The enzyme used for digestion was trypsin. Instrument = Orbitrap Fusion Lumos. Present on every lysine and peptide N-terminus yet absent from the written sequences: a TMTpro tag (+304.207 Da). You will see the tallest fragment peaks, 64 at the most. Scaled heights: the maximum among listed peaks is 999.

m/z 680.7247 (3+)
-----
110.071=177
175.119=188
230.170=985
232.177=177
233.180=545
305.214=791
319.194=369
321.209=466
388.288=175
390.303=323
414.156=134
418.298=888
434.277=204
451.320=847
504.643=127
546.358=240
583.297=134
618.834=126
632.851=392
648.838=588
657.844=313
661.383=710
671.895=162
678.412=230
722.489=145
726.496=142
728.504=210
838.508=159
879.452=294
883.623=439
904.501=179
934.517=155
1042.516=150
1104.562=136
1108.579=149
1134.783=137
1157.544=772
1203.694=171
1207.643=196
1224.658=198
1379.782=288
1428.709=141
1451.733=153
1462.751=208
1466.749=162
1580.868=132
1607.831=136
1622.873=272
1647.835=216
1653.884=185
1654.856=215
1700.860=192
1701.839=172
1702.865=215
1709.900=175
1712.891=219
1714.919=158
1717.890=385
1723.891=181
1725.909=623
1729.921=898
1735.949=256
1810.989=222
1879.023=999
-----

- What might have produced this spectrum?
  IQDW[+31.9898]YDKK
Certainty: probable, 90%
Not ruled out: none close

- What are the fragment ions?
  305.214 whole tag, 390.303 a_1, 418.298 b_1, 451.320 y_1, 546.358 b_2, 661.383 b_3, 879.452 b_4, 883.623 y_2, 1042.516 b_5, 1157.544 b_6, 1379.782 y_5, 1622.873 y_7

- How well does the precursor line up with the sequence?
  That is an error of +0.7 ppm, since the calculated m/z is 680.7243.

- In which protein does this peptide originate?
  Keratin, type I cytoskeletal 9 (KRT9, P35527, Homo sapiens), residues 185 to 192.

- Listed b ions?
  b1, b2, b3, b4, b5 and b6.

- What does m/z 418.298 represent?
  The peak at m/z 418.298 is assigned to b_1, which represents the first residue (I), charge 1+.